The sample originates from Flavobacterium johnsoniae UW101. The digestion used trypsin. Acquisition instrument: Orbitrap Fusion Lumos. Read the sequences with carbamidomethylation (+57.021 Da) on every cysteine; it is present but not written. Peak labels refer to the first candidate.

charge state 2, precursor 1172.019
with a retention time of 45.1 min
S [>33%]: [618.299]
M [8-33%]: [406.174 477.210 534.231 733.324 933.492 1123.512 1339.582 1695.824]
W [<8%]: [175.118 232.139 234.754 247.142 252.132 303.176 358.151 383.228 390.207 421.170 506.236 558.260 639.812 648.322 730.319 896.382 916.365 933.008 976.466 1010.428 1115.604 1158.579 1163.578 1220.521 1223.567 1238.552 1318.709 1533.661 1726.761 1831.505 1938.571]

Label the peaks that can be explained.
175.118 [y(1) +R] | 232.139 [y(2) +G] | 303.176 [y(3) +A] | 390.207 [y(4) +S] | 618.299 [y(6) +PM] | 733.324 [y(7) +D] | 896.382 [y(8) +Y] | 1010.428 [y(9) +N] | 1123.512 [y(10) +L] | 1339.582 [y(12) +TD] | 1533.661 [y(14) +GH] | 406.174 [b(3) +(-17.03)-QFF] | 477.210 [b(4) +A] | 534.231 [b(5) +G] | 1220.521 [b(11)] | 730.319 [y(13)-NH3^2] | 506.236 [a(5)] | 358.151 [int. YGH]

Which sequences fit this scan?
(-17.03)-QFFAGLYGHTDLNYDPMSAGR (0.99)

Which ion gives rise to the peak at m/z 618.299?
Ion y(6) is the peak at m/z 618.299: the last 6 residues (PMSAGR), charge 1+.

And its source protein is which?
3-methyl-2-oxobutanoate dehydrogenase (2-methylpropanoyl-transferring) (Fjoh_4512, A5FBA2), residues 91 to 111.